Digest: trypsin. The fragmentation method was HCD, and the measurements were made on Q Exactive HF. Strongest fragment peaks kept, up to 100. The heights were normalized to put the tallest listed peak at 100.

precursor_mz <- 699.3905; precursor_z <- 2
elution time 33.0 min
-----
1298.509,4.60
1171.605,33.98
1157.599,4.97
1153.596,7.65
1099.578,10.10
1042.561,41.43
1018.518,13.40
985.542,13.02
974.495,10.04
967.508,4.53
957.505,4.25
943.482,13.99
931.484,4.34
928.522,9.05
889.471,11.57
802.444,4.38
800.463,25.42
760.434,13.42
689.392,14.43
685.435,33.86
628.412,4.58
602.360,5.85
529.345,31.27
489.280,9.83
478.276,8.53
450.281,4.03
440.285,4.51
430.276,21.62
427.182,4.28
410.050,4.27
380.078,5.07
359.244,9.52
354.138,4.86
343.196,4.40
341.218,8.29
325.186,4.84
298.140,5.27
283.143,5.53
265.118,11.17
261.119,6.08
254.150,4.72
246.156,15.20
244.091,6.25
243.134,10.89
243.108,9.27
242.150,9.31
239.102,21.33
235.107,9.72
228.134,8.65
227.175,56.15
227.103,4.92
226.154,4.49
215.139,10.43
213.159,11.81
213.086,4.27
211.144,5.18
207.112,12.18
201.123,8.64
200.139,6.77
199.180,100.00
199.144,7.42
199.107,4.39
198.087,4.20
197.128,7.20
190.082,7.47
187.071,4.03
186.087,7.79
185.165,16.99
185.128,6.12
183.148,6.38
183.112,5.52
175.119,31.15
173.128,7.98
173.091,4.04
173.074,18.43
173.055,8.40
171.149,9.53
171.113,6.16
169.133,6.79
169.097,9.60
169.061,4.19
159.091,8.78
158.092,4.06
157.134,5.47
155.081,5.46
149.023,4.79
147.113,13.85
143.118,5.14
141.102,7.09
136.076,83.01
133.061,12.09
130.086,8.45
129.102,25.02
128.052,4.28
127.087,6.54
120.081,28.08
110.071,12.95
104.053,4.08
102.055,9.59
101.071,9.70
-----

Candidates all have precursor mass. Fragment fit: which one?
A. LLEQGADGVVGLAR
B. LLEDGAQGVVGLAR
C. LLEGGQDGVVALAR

C
Matched b and y fragment ions: 6 for A, 6 for B and 13 for C.

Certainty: 0.99
Peaks accounted for:
101.07 → immonium Q
102.06 → immonium E
158.09 → y1-NH3
175.12 → y1
199.18 → a2
227.18 → b2
243.11 → int(GGQ)
244.09 → int(EGG)
246.16 → y2
359.24 → y3
430.28 → y4
529.35 → y5
628.41 → y6
685.44 → y7
800.46 → y8
928.52 → y9
985.54 → y10
1042.56 → y11
1153.60 → y12-H2O
1171.61 → y12